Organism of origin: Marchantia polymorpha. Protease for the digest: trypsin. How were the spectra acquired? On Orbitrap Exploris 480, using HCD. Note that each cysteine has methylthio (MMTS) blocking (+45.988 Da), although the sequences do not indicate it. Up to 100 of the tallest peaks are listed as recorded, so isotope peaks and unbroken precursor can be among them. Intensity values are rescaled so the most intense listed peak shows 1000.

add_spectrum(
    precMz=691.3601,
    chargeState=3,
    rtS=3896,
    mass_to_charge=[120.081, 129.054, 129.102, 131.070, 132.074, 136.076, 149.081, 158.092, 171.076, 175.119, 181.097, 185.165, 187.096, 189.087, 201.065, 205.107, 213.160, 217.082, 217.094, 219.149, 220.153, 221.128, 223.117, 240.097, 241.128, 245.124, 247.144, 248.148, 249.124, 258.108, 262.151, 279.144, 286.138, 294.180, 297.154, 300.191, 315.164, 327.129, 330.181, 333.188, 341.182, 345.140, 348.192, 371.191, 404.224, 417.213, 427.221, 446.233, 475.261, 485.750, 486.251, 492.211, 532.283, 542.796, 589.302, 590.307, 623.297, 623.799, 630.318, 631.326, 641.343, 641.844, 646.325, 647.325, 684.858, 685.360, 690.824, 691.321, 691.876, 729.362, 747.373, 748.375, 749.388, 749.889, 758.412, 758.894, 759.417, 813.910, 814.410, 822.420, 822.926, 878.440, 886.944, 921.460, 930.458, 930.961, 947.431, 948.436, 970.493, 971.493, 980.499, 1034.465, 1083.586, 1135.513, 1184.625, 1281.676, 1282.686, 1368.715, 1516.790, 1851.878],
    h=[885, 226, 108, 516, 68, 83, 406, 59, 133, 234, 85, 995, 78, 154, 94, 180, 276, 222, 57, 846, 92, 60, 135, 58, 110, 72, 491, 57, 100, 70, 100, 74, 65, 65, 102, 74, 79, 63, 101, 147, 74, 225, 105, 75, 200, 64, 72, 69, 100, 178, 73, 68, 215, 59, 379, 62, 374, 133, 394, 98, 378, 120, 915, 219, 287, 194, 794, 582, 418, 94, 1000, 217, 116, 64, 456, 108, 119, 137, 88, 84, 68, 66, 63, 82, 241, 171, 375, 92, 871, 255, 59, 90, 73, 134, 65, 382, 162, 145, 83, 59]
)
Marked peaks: 120.081 (immonium F), 158.092 (y1-NH3), 175.119 (y1), 185.165 (a2), 213.160 (b2), 245.124 (y2-NH3), 262.151 (y2), 286.138 (int(SPT)), 300.191 (b3), 327.129 (int(SEQ-H2O)), 341.182 (int(PDK)), 345.140 (int(SEQ)), 427.221 (int(TLPD)), 446.233 (y4), 485.750 (y9 2+), 486.251 (y9 2+ isotope), 492.211 (int(SEQF)), 630.318 (y6), 631.326 (y6 isotope), 641.343 (y12 2+), 641.844 (y12 2+ isotope), 684.858 (y13 2+), 685.360 (y13 2+ isotope), 749.388 (y14-H2O 2+), 749.889 (y14-H2O 2+ isotope), 758.412 (y7), 759.417 (y7 isotope), 822.420 (y15 2+), 822.926 (y15 2+ isotope), 886.944 (y16 2+), 921.460 (y17-H2O 2+), 930.458 (y17 2+), 930.961 (y17 2+ isotope), 970.493 (y9), 971.493 (y9 isotope), 1083.586 (y10), 1184.625 (y11), 1281.676 (y12), 1282.686 (y12 isotope), 1368.715 (y13)
Assignment: LVSEQFSPTLPDKPSPSSR
Estimated confidence: confident
Modifications: none | Formula: C91H146N24O31 | Calculated mass: 2071.0586 Da | Bond coverage: 13 of 18 | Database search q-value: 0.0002